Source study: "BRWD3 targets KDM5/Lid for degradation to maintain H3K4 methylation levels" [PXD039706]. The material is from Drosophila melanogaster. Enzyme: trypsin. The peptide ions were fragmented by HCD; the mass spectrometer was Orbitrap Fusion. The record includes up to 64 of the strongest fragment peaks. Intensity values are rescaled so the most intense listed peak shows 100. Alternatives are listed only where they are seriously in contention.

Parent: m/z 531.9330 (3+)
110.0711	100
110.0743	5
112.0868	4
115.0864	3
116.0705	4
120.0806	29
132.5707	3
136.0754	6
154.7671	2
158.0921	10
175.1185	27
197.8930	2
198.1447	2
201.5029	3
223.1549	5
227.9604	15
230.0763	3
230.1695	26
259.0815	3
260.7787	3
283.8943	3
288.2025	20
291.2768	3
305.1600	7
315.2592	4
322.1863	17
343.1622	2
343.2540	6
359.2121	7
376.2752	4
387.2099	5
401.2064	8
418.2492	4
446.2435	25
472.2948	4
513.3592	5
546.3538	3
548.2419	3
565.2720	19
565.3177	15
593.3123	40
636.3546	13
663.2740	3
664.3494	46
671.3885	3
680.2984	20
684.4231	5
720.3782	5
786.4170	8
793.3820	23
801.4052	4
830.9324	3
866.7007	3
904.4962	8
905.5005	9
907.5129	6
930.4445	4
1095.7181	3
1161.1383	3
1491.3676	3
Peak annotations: y1 +R = 175.1185, y2 +F = 322.1863, y4 +NE = 565.2720, y5 +D = 680.2984, y6 +L = 793.3820, y7 +H = 930.4445, b2 +(+229.16)-SE = 446.2435, b3 +F = 593.3123, b4 +A = 664.3494, b5 +H = 801.4052, b5 2+ = 401.2064, y1-NH3 = 158.0921, y2-NH3 = 305.1600, y4-NH3 = 548.2419, y5-NH3 = 663.2740, a2 = 418.2492, a3 = 565.3177, a4 = 636.3546, DN internal = 230.0763, LDN internal = 343.1622, H immonium = 110.0711, R-NH3 immonium = 112.0868, F immonium = 120.0806, whole tag = 230.1695
Ranking: {"(+229.16)-SEFAHLDNEFR": "99%"}
Modified residues: a TMT 6/10/11-plex tag on the N-terminus; Formula: C68[13C]4H105N18[15N]O22; Precursor error: -0.9 ppm; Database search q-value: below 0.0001; Protein match: LD38375p (Dmel\CG7728, Q9VVC9); Protein positions: 749-759; Taxon: Drosophila melanogaster